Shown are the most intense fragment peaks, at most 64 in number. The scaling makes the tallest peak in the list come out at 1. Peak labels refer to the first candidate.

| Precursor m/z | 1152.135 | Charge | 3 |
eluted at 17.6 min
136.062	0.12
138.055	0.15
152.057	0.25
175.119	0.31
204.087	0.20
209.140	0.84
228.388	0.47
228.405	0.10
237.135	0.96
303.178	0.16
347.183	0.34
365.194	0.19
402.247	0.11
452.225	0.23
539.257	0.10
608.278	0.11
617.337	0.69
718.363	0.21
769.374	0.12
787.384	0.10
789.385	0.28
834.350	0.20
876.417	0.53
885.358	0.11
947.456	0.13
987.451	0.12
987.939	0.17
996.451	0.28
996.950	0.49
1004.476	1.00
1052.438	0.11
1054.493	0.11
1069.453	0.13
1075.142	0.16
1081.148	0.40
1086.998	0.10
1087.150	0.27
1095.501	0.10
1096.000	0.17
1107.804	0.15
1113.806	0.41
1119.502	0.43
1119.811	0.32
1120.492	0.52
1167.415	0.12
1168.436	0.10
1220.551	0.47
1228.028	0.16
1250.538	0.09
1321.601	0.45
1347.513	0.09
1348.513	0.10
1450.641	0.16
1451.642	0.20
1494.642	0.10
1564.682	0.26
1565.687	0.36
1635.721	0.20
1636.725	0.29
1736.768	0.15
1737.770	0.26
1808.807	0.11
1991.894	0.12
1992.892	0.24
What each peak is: [(175.119, "y1"), (209.140, "a2"), (237.135, "b2"), (303.178, "y2"), (347.183, "b3-H2O"), (365.194, "b3"), (402.247, "y3"), (452.225, "b4"), (539.257, "b5"), (608.278, "b6-H3PO4"), (617.337, "y5"), (789.385, "y7"), (834.350, "b7"), (876.417, "y8"), (947.456, "y9"), (987.451, "y10-NH3"), (987.939, "y20-NH3²⁺"), (996.451, "y20²⁺"), (996.950, "y20²⁺ isotope"), (1004.476, "y10"), (1095.501, "y22²⁺"), (1096.000, "y22²⁺ isotope"), (1119.502, "y11"), (1167.415, "b10-H3PO4"), (1220.551, "y12"), (1321.601, "y13"), (1450.641, "y14"), (1451.642, "y14 isotope"), (1564.682, "y15"), (1565.687, "y15 isotope"), (1635.721, "y16"), (1636.725, "y16 isotope"), (1736.768, "y17"), (1737.770, "y17 isotope"), (1991.894, "y20"), (1992.892, "y20 isotope")]
Peptide candidates: {"HVQSSS[+79.9663]KS[+79.9663]PS[+79.9663]PTPSATANETTDGASGDSQVQR": "65%", "HVQSS[+79.9663]SKS[+79.9663]PS[+79.9663]PTPSATANETTDGASGDSQVQR": "10%"}
Localization is not certain.
Observed mass: 3453.383 Da

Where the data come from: Species listed for the study: Spodoptera frugiperda and Trichoplusia ni. Qualitative glycoproteomic survey of the native N-glycoproteome of insect cell lines used for recombinant protein production, looking for non-human glycan features such as phosphorylcholine and glucuronic acid. Whole-cell tryptic digests were enriched for glycopeptides by ion-pairing HILIC, and individual fractions were analysed by LC-MS/MS. These runs are fractions of a single pooled Sf9 sample. Conditions of this sample: strain: Sf9; material: whole cell lysate; medium: IPL-41 medium without additives; time: 4 days; extract: tryptic glycopeptides, IP-HILIC enriched; fraction: IP-HILIC fraction 37. The protease here was trypsin. What were the spectra measured on? Orbitrap Exploris 480.